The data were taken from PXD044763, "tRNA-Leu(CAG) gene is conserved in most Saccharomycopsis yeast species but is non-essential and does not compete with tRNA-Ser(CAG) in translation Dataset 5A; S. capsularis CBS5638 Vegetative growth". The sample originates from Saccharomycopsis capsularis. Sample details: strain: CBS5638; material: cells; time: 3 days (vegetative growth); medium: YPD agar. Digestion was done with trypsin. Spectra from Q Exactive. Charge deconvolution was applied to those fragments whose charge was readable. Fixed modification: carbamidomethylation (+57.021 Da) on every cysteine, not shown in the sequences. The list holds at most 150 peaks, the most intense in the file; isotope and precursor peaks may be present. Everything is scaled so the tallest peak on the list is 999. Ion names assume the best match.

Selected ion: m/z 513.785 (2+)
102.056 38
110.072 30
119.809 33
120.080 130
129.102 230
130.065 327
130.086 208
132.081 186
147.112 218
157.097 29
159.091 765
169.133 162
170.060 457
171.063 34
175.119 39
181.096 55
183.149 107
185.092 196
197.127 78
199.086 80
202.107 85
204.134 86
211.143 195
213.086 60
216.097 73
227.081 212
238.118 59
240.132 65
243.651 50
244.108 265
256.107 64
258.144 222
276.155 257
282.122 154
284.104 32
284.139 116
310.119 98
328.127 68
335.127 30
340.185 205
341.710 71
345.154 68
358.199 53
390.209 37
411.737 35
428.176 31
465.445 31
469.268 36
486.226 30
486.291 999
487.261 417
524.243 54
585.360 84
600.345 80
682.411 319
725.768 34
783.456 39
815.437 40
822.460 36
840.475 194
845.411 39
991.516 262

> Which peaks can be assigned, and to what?
147.112 [y1 +K], 276.155 [y2 +E], 486.291 [y4 +PL], 243.651 [y4++], 585.360 [y5 +V], 682.411 [y6 +P], 341.710 [y6++], 783.456 [y7 +T], 840.475 [y8 +G], 244.108 [b2 +WG], 345.154 [b3 +T], 129.102 [y1-H2O], 130.086 [y1-NH3], 258.144 [y2-H2O], 469.268 [y4-NH3], 822.460 [y8-H2O], 411.737 [y8-H2O++], 169.133 [int(PV-CO)], 183.149 [int(PL-CO)], 197.127 [int(PV)], 211.143 [int(PL)], 340.185 [int(PLE)], 102.056 [immonium E], 159.091 [immonium W]

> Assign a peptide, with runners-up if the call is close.
WGTPVPLEK (99%)

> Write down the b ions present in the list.
b2 and b3.

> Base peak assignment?
What appears at m/z 486.291 is y4, namely the last 4 residues (PLEK), charge 1+.